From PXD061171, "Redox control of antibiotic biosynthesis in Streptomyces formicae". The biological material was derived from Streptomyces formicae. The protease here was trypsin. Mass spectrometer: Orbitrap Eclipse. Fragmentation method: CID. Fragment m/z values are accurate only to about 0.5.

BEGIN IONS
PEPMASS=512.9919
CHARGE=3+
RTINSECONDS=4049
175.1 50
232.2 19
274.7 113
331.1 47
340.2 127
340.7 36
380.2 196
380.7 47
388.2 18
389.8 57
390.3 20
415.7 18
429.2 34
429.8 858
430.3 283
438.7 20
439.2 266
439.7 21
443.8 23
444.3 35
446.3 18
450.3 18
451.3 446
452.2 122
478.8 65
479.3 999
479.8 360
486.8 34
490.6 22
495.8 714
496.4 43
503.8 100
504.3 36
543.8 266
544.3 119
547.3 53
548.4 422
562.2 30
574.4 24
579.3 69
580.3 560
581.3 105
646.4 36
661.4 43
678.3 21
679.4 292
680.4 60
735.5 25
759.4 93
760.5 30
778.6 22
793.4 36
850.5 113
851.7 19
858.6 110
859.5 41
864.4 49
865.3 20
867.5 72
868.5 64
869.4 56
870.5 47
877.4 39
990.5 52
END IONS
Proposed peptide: [+304.2071]-AALQAVVEK[+304.2071] (0.99)
Precursor mass error: +0.4 ppm
Cleavages seen: 4 of 8
Source protein: DUF4244 domain-containing protein (KY5_4356, A0A291QD16)
Position in protein: 53-61
Order not fixed by the main ion series: A1-A5
Ions assigned: {"y3²⁺": 340.2, "b5²⁺": 380.2, "y4²⁺": 389.8, "b6²⁺": 429.8, "y1": 451.3, "y1 iso1": 452.2, "b7²⁺": 479.3, "b8²⁺": 543.8, "y2": 580.3, "y3-H2O": 661.4, "y3": 679.4, "y3 iso1": 680.4, "b5": 759.4, "y4": 778.6, "b6": 858.6, "b6 iso1": 859.5}